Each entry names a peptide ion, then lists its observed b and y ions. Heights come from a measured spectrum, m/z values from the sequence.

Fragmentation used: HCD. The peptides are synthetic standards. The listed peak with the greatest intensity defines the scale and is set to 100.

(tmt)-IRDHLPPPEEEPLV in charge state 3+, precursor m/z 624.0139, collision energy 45
118.0863	7	y1
231.1703	26	y2
307.6948	27	b3++
328.2231	22	y3
343.2543	11	b1
376.2242	33	b4++
432.7663	100	b5++
481.2927	94	b6++
499.3554	11	b2
529.8190	47	b7++
578.3455	7	b8++
614.3823	37	b3
642.8668	41	b9++
707.3880	26	b10++
751.4412	44	b4
864.5253	64	b5
961.5781	12	b6

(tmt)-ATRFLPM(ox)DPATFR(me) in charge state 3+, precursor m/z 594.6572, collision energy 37
189.1346	26	y1
279.6817	14	b3++
301.2073	3	b1
303.1739	4	y5++
336.2030	4	y2
353.2159	6	b4++
402.2550	2	b2
409.7579	7	b5++
437.2507	2	y3
458.2843	2	b6++
482.7315	5	y8++
531.8020	1	b7++
589.3155	26	b8++
605.3406	100	y5
673.3604	3	b10++
720.3675	6	y6
723.8843	2	b11++
818.5086	2	b5
964.4557	2	y8

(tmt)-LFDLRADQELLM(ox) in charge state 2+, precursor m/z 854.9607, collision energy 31
166.0532	20	y1
279.1373	20	y2
343.2543	23	b1
392.2214	3	y3
490.3227	7	b2
530.8030	60	b7++
594.8323	7	b8++
605.3496	97	b3
649.3225	3	y5
659.3536	47	b9++
715.8957	73	b10++
772.4377	100	b11++
1060.5989	10	b7
1104.5718	20	y9
1317.7001	3	b9

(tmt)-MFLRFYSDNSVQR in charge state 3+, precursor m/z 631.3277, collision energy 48
175.1190	100	y1
303.1775	14	y2
361.2107	71	b1
389.2358	14	b4++
402.2459	9	y3
489.2780	9	y4
508.2791	75	b2
544.3016	5	b6++
603.3209	41	y5
621.3632	24	b3
645.3311	49	b8++
702.3526	10	b9++
718.3478	6	y6
805.3799	15	y7
968.4432	9	y8
1115.5116	6	y9
1289.6550	3	b8

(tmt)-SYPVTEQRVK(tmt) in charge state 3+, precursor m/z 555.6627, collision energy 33
317.2022	7	b1
376.2757	22	y1
380.2556	100	y4++
475.3441	17	y2
480.2656	22	b2
593.3613	24	y8++
595.8220	15	b8++
645.3562	5	b9++
674.8929	10	y9++
676.3867	12	b4
777.4344	7	b5
906.4770	24	b6

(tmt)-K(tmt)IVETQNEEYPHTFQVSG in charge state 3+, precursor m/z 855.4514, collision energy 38
163.0713	4	y2
294.2177	7	b1++
350.7597	10	b2++
400.2939	13	b3++
464.8152	21	b4++
515.3391	9	b5++
579.3683	26	b6++
587.4281	7	b1
636.3898	33	b7++
700.9111	49	b8++
765.4324	100	b9++
799.5806	4	b3
846.9641	38	b10++
872.4261	2	y8
928.6232	6	b4
1029.6709	2	b5
1157.7294	2	b6
1271.7723	1	b7
1529.8575	1	b9

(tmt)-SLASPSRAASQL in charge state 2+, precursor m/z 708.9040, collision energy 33
260.1605	11	y2
317.2022	72	b1
347.1925	11	y3
418.2296	3	y4
430.2863	57	b2
464.7743	39	b7++
500.2929	11	b8++
501.3234	62	b3
535.8114	18	b9++
579.3275	23	b10++
588.3555	81	b4
643.3568	100	b11++
645.3679	5	y6
685.4082	5	b5
772.4402	9	b6
829.4526	42	y8
916.4847	39	y9
987.5218	49	y10
1070.6156	3	b9
1100.6058	35	y11
1157.6476	4	b10